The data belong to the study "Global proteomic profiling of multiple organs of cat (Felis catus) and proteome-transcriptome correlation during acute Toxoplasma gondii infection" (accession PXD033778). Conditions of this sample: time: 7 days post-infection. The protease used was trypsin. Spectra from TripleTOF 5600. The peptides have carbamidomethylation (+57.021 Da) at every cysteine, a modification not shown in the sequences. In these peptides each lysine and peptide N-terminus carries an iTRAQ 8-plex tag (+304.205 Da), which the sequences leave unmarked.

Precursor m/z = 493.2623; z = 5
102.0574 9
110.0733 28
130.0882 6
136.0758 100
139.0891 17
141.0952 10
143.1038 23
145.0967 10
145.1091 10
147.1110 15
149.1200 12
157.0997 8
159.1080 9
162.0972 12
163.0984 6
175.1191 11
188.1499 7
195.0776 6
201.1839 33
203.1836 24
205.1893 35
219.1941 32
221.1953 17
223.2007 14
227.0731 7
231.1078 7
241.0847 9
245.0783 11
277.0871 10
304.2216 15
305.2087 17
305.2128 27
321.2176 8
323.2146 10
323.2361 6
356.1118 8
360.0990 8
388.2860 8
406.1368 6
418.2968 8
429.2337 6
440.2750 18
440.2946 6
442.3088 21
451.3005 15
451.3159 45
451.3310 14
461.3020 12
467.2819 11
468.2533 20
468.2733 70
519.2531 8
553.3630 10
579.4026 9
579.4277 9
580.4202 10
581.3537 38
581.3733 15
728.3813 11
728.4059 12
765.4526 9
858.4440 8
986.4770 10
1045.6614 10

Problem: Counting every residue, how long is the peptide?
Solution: The peptide is 12 residues long.

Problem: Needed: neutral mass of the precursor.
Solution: The neutral mass is 2461.275 Da, from (m/z − 1.00728) × 5.

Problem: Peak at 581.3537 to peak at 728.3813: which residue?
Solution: The observed gap, 147.0276, agrees with the residue mass of methionine (M) with oxidation, 147.0354.

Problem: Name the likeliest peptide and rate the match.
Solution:
#1 YLM(+15.99)EEDEDAYKK - high, 99%

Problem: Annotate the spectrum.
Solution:
y1 +K 451.32
y2++ +K 442.31
b1 +Y 468.27
b2 +L 581.35
b3 +M(+15.99) 728.38
b5 +EE 986.48
a1 440.28
a2 553.36
int(DED) 360.10
immonium Y 136.08
whole tag 305.21

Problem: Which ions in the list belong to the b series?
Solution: b1, b2, b3 and b5.

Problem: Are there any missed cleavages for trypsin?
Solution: 1 missed, following K11.

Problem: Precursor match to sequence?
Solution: That is an error of -2.6 ppm, since the calculated m/z is 493.2636.